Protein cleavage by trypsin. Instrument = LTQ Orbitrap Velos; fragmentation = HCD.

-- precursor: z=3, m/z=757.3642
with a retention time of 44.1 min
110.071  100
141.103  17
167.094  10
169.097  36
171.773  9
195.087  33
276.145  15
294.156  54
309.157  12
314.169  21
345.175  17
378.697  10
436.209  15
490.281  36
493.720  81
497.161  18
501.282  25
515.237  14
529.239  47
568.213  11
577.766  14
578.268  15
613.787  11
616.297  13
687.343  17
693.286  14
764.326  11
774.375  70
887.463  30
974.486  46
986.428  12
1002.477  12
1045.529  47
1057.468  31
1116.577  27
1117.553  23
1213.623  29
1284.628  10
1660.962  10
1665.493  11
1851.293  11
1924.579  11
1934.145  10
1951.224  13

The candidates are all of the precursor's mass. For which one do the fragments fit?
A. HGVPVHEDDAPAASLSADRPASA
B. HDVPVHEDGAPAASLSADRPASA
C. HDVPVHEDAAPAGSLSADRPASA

Option A. A count of matched b and y ions gives 21 for A, 15 for B and 7 for C.

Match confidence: very high, 99%
Matched peaks: 110.071 is imm H | 141.103 is internal AP-CO | 167.094 is a(2) | 169.097 is internal AP | 195.087 is b(2) | 276.145 is b(3)-H2O | 294.156 is b(3) | 314.169 is b(6)++ | 345.175 is y(4) | 378.697 is b(7)++ | 436.209 is b(8)++ | 490.281 is b(5) | 493.720 is b(9)++ | 497.161 is internal HEDD | 501.282 is y(5) | 529.239 is b(10)++ | 577.766 is b(11)++ | 578.268 is b(11)++ isotope | 616.297 is y(6) | 687.343 is y(7) | 693.286 is internal PVHEDD | 774.375 is y(8) | 887.463 is y(9) | 974.486 is y(10) | 986.428 is b(9) | 1045.529 is y(11) | 1057.468 is b(10) | 1116.577 is y(12) | 1213.623 is y(13)